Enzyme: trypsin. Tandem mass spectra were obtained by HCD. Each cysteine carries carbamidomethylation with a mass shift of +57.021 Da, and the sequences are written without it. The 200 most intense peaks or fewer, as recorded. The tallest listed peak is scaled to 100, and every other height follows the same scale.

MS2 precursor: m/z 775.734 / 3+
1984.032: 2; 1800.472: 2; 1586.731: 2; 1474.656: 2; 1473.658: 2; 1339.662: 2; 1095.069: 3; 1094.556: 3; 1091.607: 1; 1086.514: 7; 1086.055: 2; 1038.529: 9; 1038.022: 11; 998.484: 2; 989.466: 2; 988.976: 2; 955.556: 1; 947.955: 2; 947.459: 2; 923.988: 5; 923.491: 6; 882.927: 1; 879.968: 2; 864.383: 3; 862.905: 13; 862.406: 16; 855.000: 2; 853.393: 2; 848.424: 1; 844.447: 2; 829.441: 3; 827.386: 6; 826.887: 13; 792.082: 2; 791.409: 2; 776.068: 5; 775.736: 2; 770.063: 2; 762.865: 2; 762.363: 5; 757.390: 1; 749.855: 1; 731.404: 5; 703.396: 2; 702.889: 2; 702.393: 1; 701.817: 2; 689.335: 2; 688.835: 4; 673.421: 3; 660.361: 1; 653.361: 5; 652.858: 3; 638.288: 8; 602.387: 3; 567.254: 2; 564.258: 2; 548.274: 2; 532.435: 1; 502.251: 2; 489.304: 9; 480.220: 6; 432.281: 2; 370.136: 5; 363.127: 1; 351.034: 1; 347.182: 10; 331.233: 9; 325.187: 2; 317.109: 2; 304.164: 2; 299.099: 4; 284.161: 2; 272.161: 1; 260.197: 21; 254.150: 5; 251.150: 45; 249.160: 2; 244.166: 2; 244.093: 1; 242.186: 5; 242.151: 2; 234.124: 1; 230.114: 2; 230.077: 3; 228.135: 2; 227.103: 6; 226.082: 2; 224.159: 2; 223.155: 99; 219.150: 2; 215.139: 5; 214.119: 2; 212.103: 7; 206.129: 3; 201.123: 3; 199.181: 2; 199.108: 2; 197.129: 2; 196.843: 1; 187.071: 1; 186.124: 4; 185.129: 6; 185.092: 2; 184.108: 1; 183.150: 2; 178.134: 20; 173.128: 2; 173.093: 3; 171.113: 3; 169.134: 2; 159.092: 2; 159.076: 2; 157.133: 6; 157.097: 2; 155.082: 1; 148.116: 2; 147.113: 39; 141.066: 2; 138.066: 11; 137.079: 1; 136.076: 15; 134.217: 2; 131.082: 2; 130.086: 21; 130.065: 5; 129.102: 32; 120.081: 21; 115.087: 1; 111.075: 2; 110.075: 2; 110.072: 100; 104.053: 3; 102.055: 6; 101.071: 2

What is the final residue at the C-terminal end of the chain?
The residue is lysine (K).

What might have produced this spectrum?
* HINDSAPEVRDAAFEALGTALK: firm, 99%

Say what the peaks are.
y1+ +K 147.113
y2+ +L 260.197
y3+ +A 331.233
y4+ +T 432.281
y5+ +G 489.304
y6+ +L 602.387
y7+ +A 673.421
y11+ 1091.607
y14++ +VRD 731.404
y16++ +PE 844.447
y17++ +A 879.968
y18++ +S 923.491
y20++ +ND 1038.022
y21++ +I 1094.556
b2+ +HI 251.150
b4+ +ND 480.220
b5+ +S 567.254
b6+ +A 638.288
b8+ +PE 864.383
b13++ 688.835
b14++ +F 762.363
b15++ +E 826.887
b16++ +A 862.406
b18++ +LG 947.459
y1-H2O+ 129.102
y1-NH3+ 130.086
y2-H2O+ 242.186
y21-NH3++ 1086.055
b3-H2O+ 347.182
b16-H2O++ 853.393
b19-H2O++ 988.976
a2+ 223.155
p-NH3+++ 770.063
p+++ 775.736
int(SA-CO) 131.082
int(SA-H2O) 141.066
int(TA-H2O) 155.082
int(AL-CO) 157.133
int(SA) 159.076
int(LG) 171.113
int(TA) 173.093
int(AL) 185.129
int(DA) 187.071
int(PE-CO) 199.108
int(GTA-H2O) 212.103
int(PE) 227.103
int(IN) 228.135
int(ND) 230.077
int(GTA) 230.114
int(ALG) 242.151
int(LGT-H2O) 254.150
int(LGT) 272.161
int(NDS-H2O) 299.099
int(NDS) 317.109
immonium E 102.055
immonium H 110.072
immonium F 120.081
immonium H 13C 111.075
y1+ 13C 148.116
a2+ 13C 224.159
b13++ 13C 689.335
b14++ 13C 762.865
b15++ 13C 827.386
b16++ 13C 862.905
y18++ 13C 923.988
b18++ 13C 947.955
y20++ 13C 1038.529

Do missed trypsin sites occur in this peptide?
1, located after R10.

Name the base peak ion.
The m/z 110.072 peak is immonium H, meaning the immonium ion of histidine.

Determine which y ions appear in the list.
y1, y2, y3, y4, y5, y6, y7, y11, y14, y16, y17, y18, y20 and y21.

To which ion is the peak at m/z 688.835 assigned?
The ion observed at m/z 688.835 is b13++. It represents the first 13 residues (HINDSAPEVRDAA), charge 2+.